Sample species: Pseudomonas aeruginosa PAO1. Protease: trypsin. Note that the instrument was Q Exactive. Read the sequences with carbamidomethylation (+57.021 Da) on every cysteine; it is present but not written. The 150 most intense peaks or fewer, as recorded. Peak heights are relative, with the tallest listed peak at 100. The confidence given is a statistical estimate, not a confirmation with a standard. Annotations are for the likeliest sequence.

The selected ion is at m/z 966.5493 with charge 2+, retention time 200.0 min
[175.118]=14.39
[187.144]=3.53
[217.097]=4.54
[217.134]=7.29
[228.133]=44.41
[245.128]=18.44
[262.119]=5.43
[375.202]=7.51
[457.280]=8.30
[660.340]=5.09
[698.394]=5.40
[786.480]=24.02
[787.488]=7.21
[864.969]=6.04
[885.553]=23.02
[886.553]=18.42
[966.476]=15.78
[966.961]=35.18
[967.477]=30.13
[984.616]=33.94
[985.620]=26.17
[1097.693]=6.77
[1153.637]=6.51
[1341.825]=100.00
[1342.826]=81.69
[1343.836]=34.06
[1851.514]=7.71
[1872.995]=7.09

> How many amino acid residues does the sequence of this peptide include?
It contains 17 residues.

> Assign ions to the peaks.
175.118: y1 +R, 786.480: y7, 885.553: y8 +V, 984.616: y9 +V, 1097.693: y10 +I, 1341.825: y12 +PF, 228.133: b2 +LN, 375.202: b3 +F, 217.134: int PF-CO, 245.128: int PF, 262.119: int NF, 457.280: int PFIV, 787.488: y7 isotope, 886.553: y8 isotope, 985.620: y9 isotope, 1342.826: y12 isotope, 1343.836: y12 2nd isotope

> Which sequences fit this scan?
LNFSEPFIVVGQTLLVR
Conf.: very strong